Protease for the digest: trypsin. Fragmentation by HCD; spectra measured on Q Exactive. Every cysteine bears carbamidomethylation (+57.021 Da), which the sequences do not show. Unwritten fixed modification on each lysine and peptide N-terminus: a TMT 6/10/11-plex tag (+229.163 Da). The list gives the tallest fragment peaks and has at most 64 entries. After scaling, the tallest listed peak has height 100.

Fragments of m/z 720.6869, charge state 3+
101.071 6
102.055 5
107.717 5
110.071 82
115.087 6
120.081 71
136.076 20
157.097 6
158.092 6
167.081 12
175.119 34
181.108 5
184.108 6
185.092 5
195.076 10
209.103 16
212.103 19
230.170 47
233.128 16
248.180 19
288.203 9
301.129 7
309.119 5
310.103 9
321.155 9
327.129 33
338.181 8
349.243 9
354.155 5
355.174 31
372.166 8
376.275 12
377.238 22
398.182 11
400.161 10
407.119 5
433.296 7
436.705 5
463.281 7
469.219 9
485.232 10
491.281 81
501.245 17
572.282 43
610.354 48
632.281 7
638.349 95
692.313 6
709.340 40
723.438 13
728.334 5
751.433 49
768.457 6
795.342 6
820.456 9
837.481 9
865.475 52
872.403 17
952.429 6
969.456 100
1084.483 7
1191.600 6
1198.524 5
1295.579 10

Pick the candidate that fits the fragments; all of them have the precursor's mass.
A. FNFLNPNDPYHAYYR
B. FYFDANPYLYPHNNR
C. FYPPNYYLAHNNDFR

The answer is A, FNFLNPNDPYHAYYR. The b and y ions that match come to 19 for A, 2 for B and 2 for C.

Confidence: confident
Fragment ions:
110.071 immonium H
120.081 immonium F
136.076 immonium Y
158.092 y1-NH3
175.119 y1
181.108 int HA-CO
184.108 int NP-CO
209.103 int HA
212.103 int NP
230.170 cleaved tag
301.129 int YH
321.155 y2-NH3
327.129 int PND
338.181 y2
349.243 a1
355.174 y5++
372.166 int YHA
377.238 b1
398.182 int PYH
436.705 y6++
463.281 a2
469.219 int PYHA
485.232 y7++
491.281 b2
501.245 y3
572.282 y4
610.354 a3
632.281 int PYHAY
638.349 b3
692.313 y5-NH3
709.340 y5
723.438 a4
751.433 b4
795.342 int PYHAYY
837.481 a5
865.475 b5
872.403 y6
952.429 y7-NH3
969.456 y7
1084.483 y8
1191.600 b8
1198.524 y9
1295.579 y10